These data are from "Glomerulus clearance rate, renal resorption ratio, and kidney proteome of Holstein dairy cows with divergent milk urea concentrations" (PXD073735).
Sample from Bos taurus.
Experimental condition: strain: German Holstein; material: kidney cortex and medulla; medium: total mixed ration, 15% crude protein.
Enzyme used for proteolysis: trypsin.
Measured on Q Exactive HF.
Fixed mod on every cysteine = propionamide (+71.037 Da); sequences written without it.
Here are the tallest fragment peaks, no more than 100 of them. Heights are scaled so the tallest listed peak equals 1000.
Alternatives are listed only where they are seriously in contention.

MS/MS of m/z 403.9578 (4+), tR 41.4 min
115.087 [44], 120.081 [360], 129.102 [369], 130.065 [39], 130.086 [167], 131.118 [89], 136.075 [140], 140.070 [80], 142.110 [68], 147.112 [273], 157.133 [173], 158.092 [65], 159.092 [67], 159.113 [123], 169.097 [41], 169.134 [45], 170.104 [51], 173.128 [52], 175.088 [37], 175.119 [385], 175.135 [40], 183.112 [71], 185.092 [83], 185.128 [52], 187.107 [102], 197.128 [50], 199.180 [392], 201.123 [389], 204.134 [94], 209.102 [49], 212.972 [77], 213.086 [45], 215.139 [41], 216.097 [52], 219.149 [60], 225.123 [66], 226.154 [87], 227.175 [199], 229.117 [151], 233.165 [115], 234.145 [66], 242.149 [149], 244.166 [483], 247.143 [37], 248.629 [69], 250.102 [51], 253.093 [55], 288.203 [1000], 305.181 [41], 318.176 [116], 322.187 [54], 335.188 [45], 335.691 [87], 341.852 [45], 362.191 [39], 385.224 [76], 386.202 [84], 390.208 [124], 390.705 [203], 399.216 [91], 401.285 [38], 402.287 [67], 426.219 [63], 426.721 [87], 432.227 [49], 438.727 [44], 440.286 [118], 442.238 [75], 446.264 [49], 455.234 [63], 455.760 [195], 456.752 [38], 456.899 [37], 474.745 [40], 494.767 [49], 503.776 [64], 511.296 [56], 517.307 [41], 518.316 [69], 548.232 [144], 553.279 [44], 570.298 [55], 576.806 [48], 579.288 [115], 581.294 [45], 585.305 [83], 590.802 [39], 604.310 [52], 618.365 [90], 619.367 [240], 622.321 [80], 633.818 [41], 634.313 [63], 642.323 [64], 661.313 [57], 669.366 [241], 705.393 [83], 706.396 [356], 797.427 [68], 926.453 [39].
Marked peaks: 129.102 [y1-18] | 130.086 [y1-17] | 136.075 [Y immonium] | 147.112 [y1] | 159.092 [W immonium] | 201.123 [a2] | 226.154 [y2-18] | 229.117 [b2] | 244.166 [y2] | 440.286 [y4] | 446.264 [y7^2] | 494.767 [y8-18^2] | 503.776 [y8^2] | 585.305 [y9^2] | 633.818 [y10-17^2] | 642.323 [y10^2]
Shortlist:
1. VETNYDHWKPVPK, confident
Modified residues: none; Precursor mass error: -1.5 ppm; Bonds covered: 8 of 12; Species: Bos taurus